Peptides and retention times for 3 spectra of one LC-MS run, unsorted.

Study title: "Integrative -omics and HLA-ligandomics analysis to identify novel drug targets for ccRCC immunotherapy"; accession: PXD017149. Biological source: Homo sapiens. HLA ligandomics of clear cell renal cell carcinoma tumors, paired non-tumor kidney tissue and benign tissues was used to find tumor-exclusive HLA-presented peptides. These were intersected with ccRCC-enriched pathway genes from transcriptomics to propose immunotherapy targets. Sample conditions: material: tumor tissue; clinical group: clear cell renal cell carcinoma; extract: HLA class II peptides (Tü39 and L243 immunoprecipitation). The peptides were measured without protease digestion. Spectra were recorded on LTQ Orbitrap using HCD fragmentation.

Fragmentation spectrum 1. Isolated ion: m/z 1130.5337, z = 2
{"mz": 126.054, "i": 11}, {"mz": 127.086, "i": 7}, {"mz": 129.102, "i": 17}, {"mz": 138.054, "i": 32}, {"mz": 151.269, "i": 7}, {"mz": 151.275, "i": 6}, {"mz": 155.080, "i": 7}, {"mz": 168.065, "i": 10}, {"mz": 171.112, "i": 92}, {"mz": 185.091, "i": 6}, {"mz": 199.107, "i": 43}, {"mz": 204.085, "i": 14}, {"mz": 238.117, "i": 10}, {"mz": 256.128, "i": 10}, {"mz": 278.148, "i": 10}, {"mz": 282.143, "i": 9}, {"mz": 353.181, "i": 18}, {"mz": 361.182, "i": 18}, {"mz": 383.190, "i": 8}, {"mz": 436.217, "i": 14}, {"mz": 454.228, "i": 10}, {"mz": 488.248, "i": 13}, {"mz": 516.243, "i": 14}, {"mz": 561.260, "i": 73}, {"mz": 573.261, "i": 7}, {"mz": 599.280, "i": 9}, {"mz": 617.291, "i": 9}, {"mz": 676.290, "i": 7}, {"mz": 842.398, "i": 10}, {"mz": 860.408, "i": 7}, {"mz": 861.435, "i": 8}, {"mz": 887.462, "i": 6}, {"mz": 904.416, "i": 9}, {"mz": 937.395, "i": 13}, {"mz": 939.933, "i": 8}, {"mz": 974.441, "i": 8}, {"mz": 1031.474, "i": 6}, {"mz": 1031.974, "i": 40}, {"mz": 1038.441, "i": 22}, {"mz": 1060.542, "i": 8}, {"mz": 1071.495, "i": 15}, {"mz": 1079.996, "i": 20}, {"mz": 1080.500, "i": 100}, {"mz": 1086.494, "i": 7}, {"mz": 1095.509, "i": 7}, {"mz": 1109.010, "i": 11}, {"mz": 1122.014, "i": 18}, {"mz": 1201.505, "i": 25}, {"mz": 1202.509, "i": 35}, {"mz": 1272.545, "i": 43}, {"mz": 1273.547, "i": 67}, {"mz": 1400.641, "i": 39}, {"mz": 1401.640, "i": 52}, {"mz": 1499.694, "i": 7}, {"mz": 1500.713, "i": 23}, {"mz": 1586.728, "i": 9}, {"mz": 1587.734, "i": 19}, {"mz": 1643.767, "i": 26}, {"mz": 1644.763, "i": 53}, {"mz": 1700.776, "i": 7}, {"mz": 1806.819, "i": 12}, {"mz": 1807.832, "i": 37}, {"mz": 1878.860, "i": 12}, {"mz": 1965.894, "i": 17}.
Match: TPPSAYGSVKAYTNFDAERDA
Match confidence: 99%
Fragment ions:
{"mz": 126.054, "i": 11} [n/a], {"mz": 127.086, "i": 7} [n/a], {"mz": 129.102, "i": 17} [n/a], {"mz": 138.054, "i": 32} [n/a], {"mz": 151.269, "i": 7} [n/a], {"mz": 151.275, "i": 6} [n/a], {"mz": 155.080, "i": 7} [n/a], {"mz": 168.065, "i": 10} [n/a], {"mz": 171.112, "i": 92} [a2], {"mz": 185.091, "i": 6} [internal PS], {"mz": 199.107, "i": 43} [b2], {"mz": 204.085, "i": 14} [n/a], {"mz": 238.117, "i": 10} [internal PSA-18], {"mz": 256.128, "i": 10} [internal PSA], {"mz": 278.148, "i": 10} [b3-18], {"mz": 282.143, "i": 9} [internal PPS], {"mz": 353.181, "i": 18} [internal PPSA], {"mz": 361.182, "i": 18} [y3], {"mz": 383.190, "i": 8} [b4], {"mz": 436.217, "i": 14} [b5-18], {"mz": 454.228, "i": 10} [b5], {"mz": 488.248, "i": 13} [n/a], {"mz": 516.243, "i": 14} [internal PPSAY], {"mz": 561.260, "i": 73} [y5], {"mz": 573.261, "i": 7} [internal PPSAYG], {"mz": 599.280, "i": 9} [b6-18], {"mz": 617.291, "i": 9} [b6], {"mz": 676.290, "i": 7} [y6], {"mz": 842.398, "i": 10} [b9-18], {"mz": 860.408, "i": 7} [b9], {"mz": 861.435, "i": 8} [n/a], {"mz": 887.462, "i": 6} [n/a], {"mz": 904.416, "i": 9} [n/a], {"mz": 937.395, "i": 13} [y8], {"mz": 939.933, "i": 8} [n/a], {"mz": 974.441, "i": 8} [y18-17(2+)], {"mz": 1031.474, "i": 6} [y19(2+)], {"mz": 1031.974, "i": 40} [n/a], {"mz": 1038.441, "i": 22} [y9], {"mz": 1060.542, "i": 8} [n/a], {"mz": 1071.495, "i": 15} [y20-17(2+)], {"mz": 1079.996, "i": 20} [y20(2+)], {"mz": 1080.500, "i": 100} [n/a], {"mz": 1086.494, "i": 7} [n/a], {"mz": 1095.509, "i": 7} [n/a], {"mz": 1109.010, "i": 11} [n/a], {"mz": 1122.014, "i": 18} [precursor-17(2+)], {"mz": 1201.505, "i": 25} [y10], {"mz": 1202.509, "i": 35} [y10 isotope], {"mz": 1272.545, "i": 43} [y11], {"mz": 1273.547, "i": 67} [y11 isotope], {"mz": 1400.641, "i": 39} [y12], {"mz": 1401.640, "i": 52} [y12 isotope], {"mz": 1499.694, "i": 7} [y13], {"mz": 1500.713, "i": 23} [n/a], {"mz": 1586.728, "i": 9} [y14], {"mz": 1587.734, "i": 19} [n/a], {"mz": 1643.767, "i": 26} [y15], {"mz": 1644.763, "i": 53} [n/a], {"mz": 1700.776, "i": 7} [n/a], {"mz": 1806.819, "i": 12} [y16], {"mz": 1807.832, "i": 37} [n/a], {"mz": 1878.860, "i": 12} [n/a], {"mz": 1965.894, "i": 17} [n/a].
tR = 49.8 min

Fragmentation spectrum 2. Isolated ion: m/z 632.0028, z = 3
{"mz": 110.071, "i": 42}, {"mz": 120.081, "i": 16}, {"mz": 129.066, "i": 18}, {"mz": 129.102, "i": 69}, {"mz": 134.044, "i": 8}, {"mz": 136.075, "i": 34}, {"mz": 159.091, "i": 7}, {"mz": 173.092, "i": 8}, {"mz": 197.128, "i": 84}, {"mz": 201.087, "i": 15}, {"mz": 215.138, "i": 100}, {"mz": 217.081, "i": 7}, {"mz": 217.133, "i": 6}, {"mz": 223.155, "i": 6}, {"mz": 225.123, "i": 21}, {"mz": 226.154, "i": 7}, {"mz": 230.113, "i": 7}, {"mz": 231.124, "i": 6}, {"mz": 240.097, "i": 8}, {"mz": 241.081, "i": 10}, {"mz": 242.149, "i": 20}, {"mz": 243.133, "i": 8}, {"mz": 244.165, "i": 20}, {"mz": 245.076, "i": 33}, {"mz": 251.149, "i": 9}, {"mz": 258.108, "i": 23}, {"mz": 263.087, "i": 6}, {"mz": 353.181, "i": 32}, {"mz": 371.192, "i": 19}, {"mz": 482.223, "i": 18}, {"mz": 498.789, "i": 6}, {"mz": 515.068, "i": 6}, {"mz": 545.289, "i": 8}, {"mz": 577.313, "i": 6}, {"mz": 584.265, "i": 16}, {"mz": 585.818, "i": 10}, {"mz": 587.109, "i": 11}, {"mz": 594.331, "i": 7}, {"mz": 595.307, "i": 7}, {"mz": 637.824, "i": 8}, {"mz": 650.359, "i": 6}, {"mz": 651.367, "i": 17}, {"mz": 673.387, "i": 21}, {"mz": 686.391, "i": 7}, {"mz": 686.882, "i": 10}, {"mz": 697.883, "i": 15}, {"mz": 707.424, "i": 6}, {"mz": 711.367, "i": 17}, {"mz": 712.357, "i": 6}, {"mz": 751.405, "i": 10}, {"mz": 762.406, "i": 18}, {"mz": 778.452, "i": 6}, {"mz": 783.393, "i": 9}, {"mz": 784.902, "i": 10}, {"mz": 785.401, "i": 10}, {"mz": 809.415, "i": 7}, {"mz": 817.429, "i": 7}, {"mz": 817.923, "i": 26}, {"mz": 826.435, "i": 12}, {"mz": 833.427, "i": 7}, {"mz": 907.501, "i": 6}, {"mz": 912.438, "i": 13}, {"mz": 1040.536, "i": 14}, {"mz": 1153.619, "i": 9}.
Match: EIQEIQLKEAKHIAED
Match confidence: 99%
Fragment ions:
{"mz": 110.071, "i": 42} [H immonium], {"mz": 120.081, "i": 16} [n/a], {"mz": 129.066, "i": 18} [n/a], {"mz": 129.102, "i": 69} [n/a], {"mz": 134.044, "i": 8} [y1], {"mz": 136.075, "i": 34} [n/a], {"mz": 159.091, "i": 7} [n/a], {"mz": 173.092, "i": 8} [internal EA-28], {"mz": 197.128, "i": 84} [n/a], {"mz": 201.087, "i": 15} [internal EA], {"mz": 215.138, "i": 100} [a2], {"mz": 217.081, "i": 7} [n/a], {"mz": 217.133, "i": 6} [n/a], {"mz": 223.155, "i": 6} [internal HI-28], {"mz": 225.123, "i": 21} [b2-18], {"mz": 226.154, "i": 7} [n/a], {"mz": 230.113, "i": 7} [internal QE-28], {"mz": 231.124, "i": 6} [n/a], {"mz": 240.097, "i": 8} [internal QE-18], {"mz": 241.081, "i": 10} [n/a], {"mz": 242.149, "i": 20} [internal IQ], {"mz": 243.133, "i": 8} [b2], {"mz": 244.165, "i": 20} [n/a], {"mz": 245.076, "i": 33} [y2-18], {"mz": 251.149, "i": 9} [internal HI], {"mz": 258.108, "i": 23} [internal QE], {"mz": 263.087, "i": 6} [y2], {"mz": 353.181, "i": 32} [b3-18], {"mz": 371.192, "i": 19} [b3], {"mz": 482.223, "i": 18} [b4-18], {"mz": 498.789, "i": 6} [n/a], {"mz": 515.068, "i": 6} [n/a], {"mz": 545.289, "i": 8} [n/a], {"mz": 577.313, "i": 6} [y10(2+)], {"mz": 584.265, "i": 16} [y5], {"mz": 585.818, "i": 10} [n/a], {"mz": 587.109, "i": 11} [n/a], {"mz": 594.331, "i": 7} [n/a], {"mz": 595.307, "i": 7} [b5-18], {"mz": 637.824, "i": 8} [n/a], {"mz": 650.359, "i": 6} [n/a], {"mz": 651.367, "i": 17} [n/a], {"mz": 673.387, "i": 21} [n/a], {"mz": 686.391, "i": 7} [n/a], {"mz": 686.882, "i": 10} [n/a], {"mz": 697.883, "i": 15} [y12(2+)], {"mz": 707.424, "i": 6} [n/a], {"mz": 711.367, "i": 17} [n/a], {"mz": 712.357, "i": 6} [y6], {"mz": 751.405, "i": 10} [n/a], {"mz": 762.406, "i": 18} [y13(2+)], {"mz": 778.452, "i": 6} [n/a], {"mz": 783.393, "i": 9} [y7], {"mz": 784.902, "i": 10} [n/a], {"mz": 785.401, "i": 10} [n/a], {"mz": 809.415, "i": 7} [n/a], {"mz": 817.429, "i": 7} [y14-18(2+)], {"mz": 817.923, "i": 26} [y14-17(2+)], {"mz": 826.435, "i": 12} [y14(2+)], {"mz": 833.427, "i": 7} [n/a], {"mz": 907.501, "i": 6} [n/a], {"mz": 912.438, "i": 13} [y8], {"mz": 1040.536, "i": 14} [y9], {"mz": 1153.619, "i": 9} [y10].
tR = 39.6 min

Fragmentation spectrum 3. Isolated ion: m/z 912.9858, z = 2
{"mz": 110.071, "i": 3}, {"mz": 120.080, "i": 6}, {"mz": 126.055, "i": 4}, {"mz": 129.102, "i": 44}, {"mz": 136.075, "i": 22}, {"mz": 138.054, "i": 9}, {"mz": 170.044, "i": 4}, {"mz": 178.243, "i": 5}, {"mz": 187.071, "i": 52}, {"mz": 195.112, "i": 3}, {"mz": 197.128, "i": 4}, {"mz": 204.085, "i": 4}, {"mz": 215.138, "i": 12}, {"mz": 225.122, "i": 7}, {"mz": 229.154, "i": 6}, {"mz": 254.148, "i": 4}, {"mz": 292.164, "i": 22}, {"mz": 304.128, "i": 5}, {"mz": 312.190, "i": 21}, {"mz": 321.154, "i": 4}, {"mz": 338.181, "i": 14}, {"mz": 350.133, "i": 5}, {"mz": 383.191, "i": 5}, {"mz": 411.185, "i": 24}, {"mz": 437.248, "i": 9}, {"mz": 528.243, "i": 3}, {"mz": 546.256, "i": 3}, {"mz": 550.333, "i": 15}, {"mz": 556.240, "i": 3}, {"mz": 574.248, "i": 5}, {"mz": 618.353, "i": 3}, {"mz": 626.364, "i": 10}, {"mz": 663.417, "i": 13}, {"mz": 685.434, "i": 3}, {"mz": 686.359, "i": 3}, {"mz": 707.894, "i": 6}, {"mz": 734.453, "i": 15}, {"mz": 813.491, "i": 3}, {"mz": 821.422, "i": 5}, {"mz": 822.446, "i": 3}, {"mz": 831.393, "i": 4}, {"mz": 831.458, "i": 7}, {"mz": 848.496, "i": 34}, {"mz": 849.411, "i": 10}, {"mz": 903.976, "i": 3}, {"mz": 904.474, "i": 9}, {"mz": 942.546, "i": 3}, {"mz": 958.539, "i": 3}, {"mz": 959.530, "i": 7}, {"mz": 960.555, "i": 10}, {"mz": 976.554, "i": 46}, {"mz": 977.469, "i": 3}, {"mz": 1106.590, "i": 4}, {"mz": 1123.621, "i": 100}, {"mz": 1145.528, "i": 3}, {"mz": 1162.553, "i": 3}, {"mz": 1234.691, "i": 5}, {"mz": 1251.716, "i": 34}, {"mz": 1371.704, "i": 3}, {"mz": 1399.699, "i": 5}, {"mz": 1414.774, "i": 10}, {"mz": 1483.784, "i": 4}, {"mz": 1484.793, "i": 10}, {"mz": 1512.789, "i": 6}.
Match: [Gln->pyro-Glu]-QLGEYKFQNALLVRY
Match confidence: 99%
Fragment ions:
{"mz": 110.071, "i": 3} [n/a], {"mz": 120.080, "i": 6} [F immonium], {"mz": 126.055, "i": 4} [n/a], {"mz": 129.102, "i": 44} [n/a], {"mz": 136.075, "i": 22} [Y immonium], {"mz": 138.054, "i": 9} [n/a], {"mz": 170.044, "i": 4} [n/a], {"mz": 178.243, "i": 5} [n/a], {"mz": 187.071, "i": 52} [internal GE], {"mz": 195.112, "i": 3} [n/a], {"mz": 197.128, "i": 4} [a2], {"mz": 204.085, "i": 4} [n/a], {"mz": 215.138, "i": 12} [n/a], {"mz": 225.122, "i": 7} [b2], {"mz": 229.154, "i": 6} [n/a], {"mz": 254.148, "i": 4} [a3], {"mz": 292.164, "i": 22} [internal YK], {"mz": 304.128, "i": 5} [n/a], {"mz": 312.190, "i": 21} [n/a], {"mz": 321.154, "i": 4} [y2-17], {"mz": 338.181, "i": 14} [y2], {"mz": 350.133, "i": 5} [internal GEY], {"mz": 383.191, "i": 5} [a4], {"mz": 411.185, "i": 24} [b4], {"mz": 437.248, "i": 9} [y3], {"mz": 528.243, "i": 3} [n/a], {"mz": 546.256, "i": 3} [b9(2+)], {"mz": 550.333, "i": 15} [y4], {"mz": 556.240, "i": 3} [b5-18], {"mz": 574.248, "i": 5} [b5], {"mz": 618.353, "i": 3} [n/a], {"mz": 626.364, "i": 10} [y10(2+)], {"mz": 663.417, "i": 13} [y5], {"mz": 685.434, "i": 3} [n/a], {"mz": 686.359, "i": 3} [n/a], {"mz": 707.894, "i": 6} [y11(2+)], {"mz": 734.453, "i": 15} [y6], {"mz": 813.491, "i": 3} [n/a], {"mz": 821.422, "i": 5} [a7], {"mz": 822.446, "i": 3} [b14(2+)], {"mz": 831.393, "i": 4} [b7-18], {"mz": 831.458, "i": 7} [n/a], {"mz": 848.496, "i": 34} [y7], {"mz": 849.411, "i": 10} [b7], {"mz": 903.976, "i": 3} [precursor-18(2+)], {"mz": 904.474, "i": 9} [precursor-17(2+)], {"mz": 942.546, "i": 3} [n/a], {"mz": 958.539, "i": 3} [n/a], {"mz": 959.530, "i": 7} [y8-17], {"mz": 960.555, "i": 10} [n/a], {"mz": 976.554, "i": 46} [y8], {"mz": 977.469, "i": 3} [b8], {"mz": 1106.590, "i": 4} [y9-17], {"mz": 1123.621, "i": 100} [y9], {"mz": 1145.528, "i": 3} [b10-17], {"mz": 1162.553, "i": 3} [b10], {"mz": 1234.691, "i": 5} [y10-17], {"mz": 1251.716, "i": 34} [y10], {"mz": 1371.704, "i": 3} [n/a], {"mz": 1399.699, "i": 5} [n/a], {"mz": 1414.774, "i": 10} [y11], {"mz": 1483.784, "i": 4} [n/a], {"mz": 1484.793, "i": 10} [n/a], {"mz": 1512.789, "i": 6} [n/a].
tR = 75.4 min